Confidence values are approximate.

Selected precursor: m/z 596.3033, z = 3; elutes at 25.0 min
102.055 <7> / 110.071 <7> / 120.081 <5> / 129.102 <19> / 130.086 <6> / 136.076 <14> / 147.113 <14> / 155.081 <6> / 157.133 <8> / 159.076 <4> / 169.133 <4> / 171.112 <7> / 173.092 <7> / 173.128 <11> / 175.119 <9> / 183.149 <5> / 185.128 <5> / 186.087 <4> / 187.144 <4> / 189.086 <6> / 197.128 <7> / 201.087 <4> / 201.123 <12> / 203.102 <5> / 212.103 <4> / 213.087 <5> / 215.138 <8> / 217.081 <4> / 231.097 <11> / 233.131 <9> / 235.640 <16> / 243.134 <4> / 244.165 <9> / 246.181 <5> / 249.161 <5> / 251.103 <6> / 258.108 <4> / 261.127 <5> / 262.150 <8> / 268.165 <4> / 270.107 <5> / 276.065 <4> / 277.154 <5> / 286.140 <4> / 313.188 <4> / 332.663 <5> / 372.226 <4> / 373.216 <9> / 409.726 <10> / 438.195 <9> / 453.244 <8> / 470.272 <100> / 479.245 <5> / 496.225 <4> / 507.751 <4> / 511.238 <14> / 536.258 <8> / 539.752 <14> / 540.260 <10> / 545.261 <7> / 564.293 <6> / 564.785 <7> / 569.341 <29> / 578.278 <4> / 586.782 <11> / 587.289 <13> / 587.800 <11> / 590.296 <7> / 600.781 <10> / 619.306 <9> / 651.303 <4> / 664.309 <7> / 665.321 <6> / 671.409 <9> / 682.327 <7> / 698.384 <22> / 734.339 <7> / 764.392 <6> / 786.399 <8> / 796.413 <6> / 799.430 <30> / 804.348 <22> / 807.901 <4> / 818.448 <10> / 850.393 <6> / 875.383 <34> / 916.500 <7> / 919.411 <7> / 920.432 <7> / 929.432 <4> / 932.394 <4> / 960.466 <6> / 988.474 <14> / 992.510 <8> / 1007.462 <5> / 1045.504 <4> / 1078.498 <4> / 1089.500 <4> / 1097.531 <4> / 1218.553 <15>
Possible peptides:
1) SERNSTEALTEVPPTR: 99%
Modified residues: none
Bond coverage: 9 of 15
Precursor neutral mass: 1785.888 Da
Residues the ladder does not order: S1-E2, R3-E7, P14-T15
Assignments:
Imm-E 102.055
internal-AL-CO 157.133
internal-VP-CO 169.133
internal-EA-CO 173.092
y1 175.119
internal-AL 185.128
internal-LT-CO 187.144
a2 189.086
internal-VP 197.128
internal-EA 201.087
internal-TE-CO 203.102
internal-TE-H2O 213.087
internal-LT 215.138
b2 217.081
internal-TE 231.097
y4++ 235.640
y3 373.216
b8++ 438.195
y4-NH3 453.244
y4 470.272
b10-H2O++ 536.258
b10++ 545.261
y5 569.341
precursor-H2O+++ 590.296
b11-H2O++ 600.781
y6 698.384
y7 799.430
b7 804.348
b8 875.383
b9 988.474
b11 1218.553
Probable co-eluting peptide: RHSDVSLANADLEDSR [z=3] - y2 262.150, b4 496.225, y5 619.306, b6 682.327, y8 919.411

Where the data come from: Recorded for this sample: run type: standard. Frag. method: HCD. Origin: chemical peptide synthesis.